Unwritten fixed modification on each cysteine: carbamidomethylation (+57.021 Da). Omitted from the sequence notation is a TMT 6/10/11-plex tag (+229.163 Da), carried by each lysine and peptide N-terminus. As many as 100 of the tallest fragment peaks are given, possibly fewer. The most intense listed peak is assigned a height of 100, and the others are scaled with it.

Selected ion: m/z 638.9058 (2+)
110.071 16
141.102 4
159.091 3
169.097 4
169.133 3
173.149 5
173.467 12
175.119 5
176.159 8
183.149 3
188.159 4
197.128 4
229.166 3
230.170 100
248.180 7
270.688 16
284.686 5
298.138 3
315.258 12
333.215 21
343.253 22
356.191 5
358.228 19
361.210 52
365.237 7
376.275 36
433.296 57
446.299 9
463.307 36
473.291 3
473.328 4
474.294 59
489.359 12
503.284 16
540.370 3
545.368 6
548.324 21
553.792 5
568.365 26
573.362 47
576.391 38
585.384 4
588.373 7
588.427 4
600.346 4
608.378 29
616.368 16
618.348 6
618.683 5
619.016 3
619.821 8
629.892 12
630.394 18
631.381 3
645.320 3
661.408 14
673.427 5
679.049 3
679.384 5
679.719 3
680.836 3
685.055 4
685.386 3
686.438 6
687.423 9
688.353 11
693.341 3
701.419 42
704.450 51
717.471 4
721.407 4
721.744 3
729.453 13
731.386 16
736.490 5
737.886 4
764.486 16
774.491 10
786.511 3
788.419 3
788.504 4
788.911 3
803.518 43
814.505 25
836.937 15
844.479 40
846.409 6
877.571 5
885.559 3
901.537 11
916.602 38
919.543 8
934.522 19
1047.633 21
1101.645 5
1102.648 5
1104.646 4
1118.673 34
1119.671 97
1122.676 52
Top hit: MLVQLSK 99%
Elemental formula: C52[13C]8H107N11[15N]2O14S
Error: -1.5 ppm
Cleavages seen: 6 of 6
From protein: T-complex protein 1 subunit delta (CTHT_0054460, G0SBR0)
Position in protein: 106-112
Protein's organism: Chaetomium thermophilum
Ion assignments: 230.17 (cleaved tag); 474.29 (b(2)); 361.21 (b(1)); 704.45 (y(4)); 573.36 (b(3)); 803.52 (y(5)); 701.42 (b(4)); 916.60 (y(6)); 576.39 (y(3)); 463.31 (y(2)); 376.28 (y(1)); 814.51 (b(5)); 333.22 (a(1)); 630.39 (prec-NH3^2+); 901.54 (b(6)); 446.30 (a(2)); 687.42 (y(4)-NH3); 545.37 (a(3)); 686.44 (y(4)-H2O); 673.43 (a(4)); 786.51 (a(5))

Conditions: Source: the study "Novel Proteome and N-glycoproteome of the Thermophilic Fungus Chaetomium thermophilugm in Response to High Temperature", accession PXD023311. The origin of the sample is Thermochaetoides thermophila. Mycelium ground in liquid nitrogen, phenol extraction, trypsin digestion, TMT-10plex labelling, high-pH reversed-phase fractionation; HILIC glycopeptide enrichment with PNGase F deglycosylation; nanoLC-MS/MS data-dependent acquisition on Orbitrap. Sample details: strain: CGMCC 3.17990; material: mycelium; medium: CCM medium; time: 3 days growth; temperature: 30, 50 and 55 °C mixed in one TMT set; fraction: 14. Protein cleavage by trypsin. Acquisition details: instrument Q Exactive Plus, fragmentation HCD.